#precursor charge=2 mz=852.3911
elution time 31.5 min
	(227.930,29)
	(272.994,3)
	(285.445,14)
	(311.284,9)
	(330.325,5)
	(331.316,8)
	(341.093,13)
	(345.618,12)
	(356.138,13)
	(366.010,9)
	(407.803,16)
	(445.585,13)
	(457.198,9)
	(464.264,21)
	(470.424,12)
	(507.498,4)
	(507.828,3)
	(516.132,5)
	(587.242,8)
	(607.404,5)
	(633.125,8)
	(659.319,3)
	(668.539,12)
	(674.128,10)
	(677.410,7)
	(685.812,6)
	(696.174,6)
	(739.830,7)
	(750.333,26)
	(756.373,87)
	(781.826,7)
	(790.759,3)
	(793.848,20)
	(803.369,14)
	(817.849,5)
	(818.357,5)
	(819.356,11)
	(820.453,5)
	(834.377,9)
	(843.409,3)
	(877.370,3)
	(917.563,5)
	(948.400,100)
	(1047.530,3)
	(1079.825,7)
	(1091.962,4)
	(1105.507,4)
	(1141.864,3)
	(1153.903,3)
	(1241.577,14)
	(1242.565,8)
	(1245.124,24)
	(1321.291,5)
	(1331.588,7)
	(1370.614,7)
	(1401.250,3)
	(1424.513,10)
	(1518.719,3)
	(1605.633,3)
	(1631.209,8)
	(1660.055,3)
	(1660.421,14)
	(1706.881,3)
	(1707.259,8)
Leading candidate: SERPEGYEPPVQ(deam)ESV
Confidence: very likely
Mods: deamidation on Q12
Molecular formula: C73H110N18O29
Theoretical neutral mass: 1702.7686 Da
Precursor error: -0.6 ppm
Explained intensity: 40%
Bond coverage: 9 of 14
Source protein: Small ribosomal subunit protein eS1 (Q64FN2)
Protein positions: 249-263
Organism: Bombyx mori
Observed mass: 1702.768 Da
Residues whose order the peaks leave open: S1-R3, P4-E5, G6-Y7, P10-V11
Assignments: {"y6": 659.319, "y7": 756.373, "y10": 1105.507, "y12": 1331.588, "b7": 819.356, "b8": 948.400, "b11": 1241.577, "b12": 1370.614, "b12++": 685.812, "b13++": 750.333, "b14++": 793.848}

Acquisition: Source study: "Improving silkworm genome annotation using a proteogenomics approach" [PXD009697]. In terms of species, the sample is from Bombyx mori. Proteins extracted, separated by SDS-PAGE, in-gel digested; peptides analysed by shotgun nanoflow LC-MS/MS on an Ettan MDLC system coupled to an LTQ-Orbitrap. Digestion was done with trypsin. Instrument for these spectra: LTQ Orbitrap.